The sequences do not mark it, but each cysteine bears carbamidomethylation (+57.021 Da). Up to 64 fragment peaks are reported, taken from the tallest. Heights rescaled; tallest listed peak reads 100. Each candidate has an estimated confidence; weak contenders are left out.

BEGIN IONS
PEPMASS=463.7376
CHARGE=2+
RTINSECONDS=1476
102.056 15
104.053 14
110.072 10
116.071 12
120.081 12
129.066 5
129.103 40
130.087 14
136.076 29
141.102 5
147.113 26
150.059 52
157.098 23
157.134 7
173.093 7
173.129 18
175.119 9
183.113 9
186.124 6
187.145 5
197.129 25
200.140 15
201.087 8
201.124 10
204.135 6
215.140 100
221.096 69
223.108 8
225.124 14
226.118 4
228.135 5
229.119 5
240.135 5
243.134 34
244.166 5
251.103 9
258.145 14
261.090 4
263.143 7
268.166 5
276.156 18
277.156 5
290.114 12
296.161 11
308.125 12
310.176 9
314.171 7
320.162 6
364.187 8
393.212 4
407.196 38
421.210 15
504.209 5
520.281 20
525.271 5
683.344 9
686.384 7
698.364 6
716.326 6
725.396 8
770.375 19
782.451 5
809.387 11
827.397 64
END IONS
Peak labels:
- 147.113: y1 +K
- 276.156: y2 +E
- 683.344: y5 +YLM
- 770.375: y6 +S
- 827.397: y7 +G
- 157.098: b2 +VG
- 407.196: b4 +SY
- 520.281: b5 +L
- 130.087: y1-NH3
- 258.145: y2-H2O
- 809.387: y7-H2O
- 226.118: b3-H2O
- 129.103: a2
- 290.114: internal GSY-H2O
- 308.125: internal GSY
- 364.187: internal SYL
- 421.210: internal GSYL
- 102.056: imm E
- 104.053: imm M
- 136.076: imm Y
Candidates, best first:
1. VGSYLMEK	confident
Mods: none; Monoisotopic mass: 925.4579 Da; Precursor mass error: +3.0 ppm; Cleavages seen: 7 of 7; From protein: Alanine--glyoxylate aminotransferase (LOC116300507, A0A6P8I9I0); Peptide ends: one end was not made by the enzyme; Stretches of unproven order: none

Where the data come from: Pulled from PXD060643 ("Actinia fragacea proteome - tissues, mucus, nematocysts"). Derived from Actinia fragacea. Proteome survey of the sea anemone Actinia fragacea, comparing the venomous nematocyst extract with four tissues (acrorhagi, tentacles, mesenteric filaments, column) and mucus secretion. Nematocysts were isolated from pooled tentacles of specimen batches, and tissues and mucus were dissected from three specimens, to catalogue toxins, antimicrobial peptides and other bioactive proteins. Conditions of this sample: extract: SDT buffer protein extract, trypsin digest. The proteins had been digested by trypsin. For these measurements the instrument was Q Exactive HF and fragmentation was done by HCD.